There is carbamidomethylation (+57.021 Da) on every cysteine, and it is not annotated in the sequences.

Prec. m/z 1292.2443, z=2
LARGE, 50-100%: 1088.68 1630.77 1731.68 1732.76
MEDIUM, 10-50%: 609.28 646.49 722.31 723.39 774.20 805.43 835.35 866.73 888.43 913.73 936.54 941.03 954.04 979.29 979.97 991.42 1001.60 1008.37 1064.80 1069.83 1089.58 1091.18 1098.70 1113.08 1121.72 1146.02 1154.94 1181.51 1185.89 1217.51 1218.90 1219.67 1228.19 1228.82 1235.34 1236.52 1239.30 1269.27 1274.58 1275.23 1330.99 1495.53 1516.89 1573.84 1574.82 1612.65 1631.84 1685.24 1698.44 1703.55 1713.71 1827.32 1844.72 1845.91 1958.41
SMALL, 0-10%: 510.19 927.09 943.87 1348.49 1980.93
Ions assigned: 774.20 is y6 | 888.43 is y7 +N | 1088.68 is y9 +SL | 1573.84 is y13 | 1630.77 is y14 +G | 1731.68 is y15 +T | 1844.72 is y16 +L | 979.29 is y17(2+) +I | 1008.37 is y18(2+) +G | 1121.72 is y20(2+) +NL | 1185.89 is y21(2+) +E | 1495.53 is b14 | 1154.94 is b21(2+) | 1612.65 is y14-18 | 1713.71 is y15-18 | 722.31 is b7-17 | 835.35 is b8-17 | 1217.51 is b12-18 or y10-18 | 1235.34 is y10 or b12 | 1348.49 is y11 or b13 | 1089.58 is y9 M+1 | 1574.82 is y13 M+1 | 1631.84 is y14 M+1 | 1732.76 is y15 M+1 | 1845.91 is y16 M+1
Proposed peptide: IVENLGILTGPQLFSLNKEELKK
Probability correct: 0.99
Precursor mass error: +2.2 ppm
Taxon: Homo sapiens
Observed mass: 2582.474 Da
Residues whose order the peaks leave open: I1-V2, N4-L5, P11-F14, S15-L16, K18-L21

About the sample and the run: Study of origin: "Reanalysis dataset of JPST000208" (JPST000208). Source organism: Homo sapiens. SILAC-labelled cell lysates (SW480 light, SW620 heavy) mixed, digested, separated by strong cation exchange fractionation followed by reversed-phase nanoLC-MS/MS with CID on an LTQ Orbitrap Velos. Sample conditions: material: cultured cells; health: colorectal cancer; mixed cell lines: SW480 (non-metastatic) and SW620 (metastatic). Proteolysis: trypsin. The spectra were recorded on LTQ Orbitrap Velos. Fragment masses are of low resolution, good to about 0.5 m/z.